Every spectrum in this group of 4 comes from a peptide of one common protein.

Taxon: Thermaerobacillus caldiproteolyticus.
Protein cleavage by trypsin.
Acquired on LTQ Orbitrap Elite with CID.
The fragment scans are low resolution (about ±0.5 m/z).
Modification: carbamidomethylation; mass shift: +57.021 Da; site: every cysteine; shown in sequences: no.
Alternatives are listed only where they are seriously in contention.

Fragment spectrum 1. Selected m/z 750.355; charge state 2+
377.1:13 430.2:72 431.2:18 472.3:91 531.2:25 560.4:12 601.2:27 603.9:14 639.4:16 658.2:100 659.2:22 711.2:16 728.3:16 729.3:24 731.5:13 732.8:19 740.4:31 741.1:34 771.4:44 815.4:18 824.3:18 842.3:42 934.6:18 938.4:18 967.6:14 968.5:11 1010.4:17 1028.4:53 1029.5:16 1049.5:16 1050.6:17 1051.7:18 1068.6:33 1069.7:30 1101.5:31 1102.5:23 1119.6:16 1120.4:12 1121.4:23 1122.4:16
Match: SYAEDYLGEPVTR
Confidence: 98%
Labelled peaks:
472.3	y4
601.2	y5
658.2	y6
659.2	y6 iso1
711.2	b6-H2O
729.3	b6
741.1	p-H2O^2
771.4	y7
824.3	b7-H2O
842.3	b7
934.6	y8
1010.4	b9-H2O
1028.4	b9
1029.5	b9 iso1
1049.5	y9

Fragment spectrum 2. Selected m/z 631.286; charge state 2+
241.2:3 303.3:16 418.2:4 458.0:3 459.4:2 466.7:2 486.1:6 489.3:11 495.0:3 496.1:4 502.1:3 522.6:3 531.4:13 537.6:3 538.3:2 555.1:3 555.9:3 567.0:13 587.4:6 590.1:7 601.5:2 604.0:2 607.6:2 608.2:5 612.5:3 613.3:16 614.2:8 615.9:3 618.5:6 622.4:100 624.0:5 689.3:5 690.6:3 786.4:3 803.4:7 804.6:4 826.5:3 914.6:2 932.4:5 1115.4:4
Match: EAEENAEADRK
Confidence: 99%
Labelled peaks:
303.3	y2
418.2	y3
489.3	y4
531.4	y9^2
555.1	b5-H2O
567.0	y10^2
622.4	p-H2O^2
689.3	y6
786.4	y7-NH3
803.4	y7
804.6	y7 iso1
932.4	y8
1115.4	b10

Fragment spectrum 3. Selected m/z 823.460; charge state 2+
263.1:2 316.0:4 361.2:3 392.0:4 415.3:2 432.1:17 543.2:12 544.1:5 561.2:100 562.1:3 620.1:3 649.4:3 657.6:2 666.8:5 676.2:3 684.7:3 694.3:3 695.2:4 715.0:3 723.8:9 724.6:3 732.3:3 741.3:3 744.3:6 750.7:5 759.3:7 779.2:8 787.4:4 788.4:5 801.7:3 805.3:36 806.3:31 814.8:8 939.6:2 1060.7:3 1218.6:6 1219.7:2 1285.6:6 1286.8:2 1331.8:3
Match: AKDLGTNKEQSITIK
Confidence: 99%
Labelled peaks:
361.2	y3
543.2	y5-H2O or b10^2
561.2	y5
562.1	y5 iso1
723.8	y13^2
779.2	y14-H2O^2
939.6	b9-H2O
1060.7	y9
1218.6	y11
1219.7	y11 iso1
1285.6	b12
1286.8	b12 iso1
1331.8	y12

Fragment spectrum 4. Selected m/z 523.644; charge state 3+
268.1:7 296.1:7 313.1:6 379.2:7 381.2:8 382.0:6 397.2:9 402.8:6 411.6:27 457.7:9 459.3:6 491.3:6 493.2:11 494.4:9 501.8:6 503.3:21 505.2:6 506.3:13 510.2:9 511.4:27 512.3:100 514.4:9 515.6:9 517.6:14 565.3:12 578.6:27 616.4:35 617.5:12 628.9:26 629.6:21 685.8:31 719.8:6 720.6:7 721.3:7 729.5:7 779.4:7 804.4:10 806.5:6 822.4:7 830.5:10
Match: QAITNPNTIISIKR
Confidence: 99%
Labelled peaks:
296.1	b3-NH3
313.1	b3
397.2	b4-NH3
457.7	y12^3
503.3	y4
510.2	b5-H2O
512.3	y9-H2O^2
517.6	p-H2O^3
578.6	y10^2
616.4	y5
617.5	y5 iso1
628.9	y11^2
685.8	y12^2
729.5	y6
822.4	b8-H2O
830.5	y7

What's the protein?
Chaperone protein DnaK (dnaK, A0A7W0BYK5).

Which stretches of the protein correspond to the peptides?
QAITNPNTIISIKR (56-69), SYAEDYLGEPVTR (99-111), AKDLGTNKEQSITIK (458-472), EAEENAEADRK (488-498).

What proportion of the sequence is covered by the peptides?
They account for 53 of the protein's 610 residues (9%).